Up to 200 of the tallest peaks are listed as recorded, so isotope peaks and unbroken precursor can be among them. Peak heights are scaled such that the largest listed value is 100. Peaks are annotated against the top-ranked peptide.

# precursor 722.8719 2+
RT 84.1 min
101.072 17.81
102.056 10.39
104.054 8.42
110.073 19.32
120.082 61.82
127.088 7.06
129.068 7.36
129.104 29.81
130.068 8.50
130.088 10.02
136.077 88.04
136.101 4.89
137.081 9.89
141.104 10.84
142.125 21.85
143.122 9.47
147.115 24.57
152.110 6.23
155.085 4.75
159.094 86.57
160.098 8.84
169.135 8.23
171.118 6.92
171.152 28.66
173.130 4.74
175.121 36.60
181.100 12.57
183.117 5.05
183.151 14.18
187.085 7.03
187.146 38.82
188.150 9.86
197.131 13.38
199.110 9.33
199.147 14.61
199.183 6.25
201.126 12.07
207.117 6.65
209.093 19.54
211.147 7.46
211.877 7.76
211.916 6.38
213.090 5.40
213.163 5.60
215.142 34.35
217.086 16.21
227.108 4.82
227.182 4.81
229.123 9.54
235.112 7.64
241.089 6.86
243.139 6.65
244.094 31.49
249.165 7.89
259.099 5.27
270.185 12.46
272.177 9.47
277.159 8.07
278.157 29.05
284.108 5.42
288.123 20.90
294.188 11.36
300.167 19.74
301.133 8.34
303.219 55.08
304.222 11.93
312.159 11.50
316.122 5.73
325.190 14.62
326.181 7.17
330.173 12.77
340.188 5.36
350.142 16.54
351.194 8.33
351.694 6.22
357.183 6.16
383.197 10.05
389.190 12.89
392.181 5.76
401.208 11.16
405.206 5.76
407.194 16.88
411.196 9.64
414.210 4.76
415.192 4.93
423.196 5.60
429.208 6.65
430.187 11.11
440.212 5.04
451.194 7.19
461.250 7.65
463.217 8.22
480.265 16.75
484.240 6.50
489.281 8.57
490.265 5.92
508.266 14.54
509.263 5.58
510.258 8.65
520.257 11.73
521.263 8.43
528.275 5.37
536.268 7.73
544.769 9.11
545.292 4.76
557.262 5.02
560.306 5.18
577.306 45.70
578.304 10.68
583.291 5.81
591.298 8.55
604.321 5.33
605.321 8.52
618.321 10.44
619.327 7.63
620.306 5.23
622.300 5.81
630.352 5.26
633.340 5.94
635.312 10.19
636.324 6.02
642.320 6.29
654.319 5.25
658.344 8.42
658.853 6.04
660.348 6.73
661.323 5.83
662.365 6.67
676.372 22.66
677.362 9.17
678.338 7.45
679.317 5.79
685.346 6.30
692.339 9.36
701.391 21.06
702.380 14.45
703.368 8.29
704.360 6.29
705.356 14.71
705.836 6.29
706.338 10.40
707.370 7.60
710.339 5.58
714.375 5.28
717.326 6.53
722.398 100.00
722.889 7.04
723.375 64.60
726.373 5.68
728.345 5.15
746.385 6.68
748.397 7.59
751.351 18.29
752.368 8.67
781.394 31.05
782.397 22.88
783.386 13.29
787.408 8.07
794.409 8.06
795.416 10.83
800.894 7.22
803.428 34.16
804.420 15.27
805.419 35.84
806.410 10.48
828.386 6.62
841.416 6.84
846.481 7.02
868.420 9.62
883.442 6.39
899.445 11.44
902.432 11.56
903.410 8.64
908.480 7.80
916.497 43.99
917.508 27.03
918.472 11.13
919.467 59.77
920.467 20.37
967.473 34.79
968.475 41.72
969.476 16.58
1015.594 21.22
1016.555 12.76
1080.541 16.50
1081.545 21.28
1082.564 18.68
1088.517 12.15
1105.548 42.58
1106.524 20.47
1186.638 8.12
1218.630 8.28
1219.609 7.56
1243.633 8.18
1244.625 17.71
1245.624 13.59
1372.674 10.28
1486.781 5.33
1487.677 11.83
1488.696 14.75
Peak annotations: 102.056 = a1+ | 104.054 = imm(M) | 129.104 = y1-H2O+ | 130.088 = y1-NH3+ | 147.115 = y1+ | 159.094 = imm(W) | 160.098 = imm(W) isotope | 199.110 = a2+ | 209.093 = b2-H2O+ | 227.108 = b2+ | 270.185 = int. VGL | 278.157 = y2+ | 330.173 = y6-NH3++ | 340.188 = b3+ | 389.190 = y3-H2O+ | 407.194 = y3+ | 508.266 = b4-H2O+ | 544.769 = y9-NH3++ | 577.306 = y5+ | 578.304 = y5+ isotope | 622.300 = b5-H2O+ | 658.344 = y11++ | 676.372 = y6+ | 751.351 = b6-H2O+ | 787.408 = y7-H2O+ | 805.419 = y7+ | 868.420 = b7+ | 902.432 = y8-NH3+ | 919.467 = y8+ | 920.467 = y8+ isotope | 1088.517 = y9-NH3+ | 1105.548 = y9+ | 1218.630 = y10+
Top candidate: EPIWNEVGLEMK (prob. 0.99)
Precursor mass error: +15.5 ppm
Protein: Protein disulfide-isomerase TMX3 (TMX3, Q96JJ7)

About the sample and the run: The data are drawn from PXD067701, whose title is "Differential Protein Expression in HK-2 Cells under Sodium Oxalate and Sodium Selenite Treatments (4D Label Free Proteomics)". Sample source (organism): Homo sapiens. Experimental condition: strain: HK-2; material: cells. Digestion of the proteins employed trypsin. Which instrument and fragmentation? Q Exactive and HCD.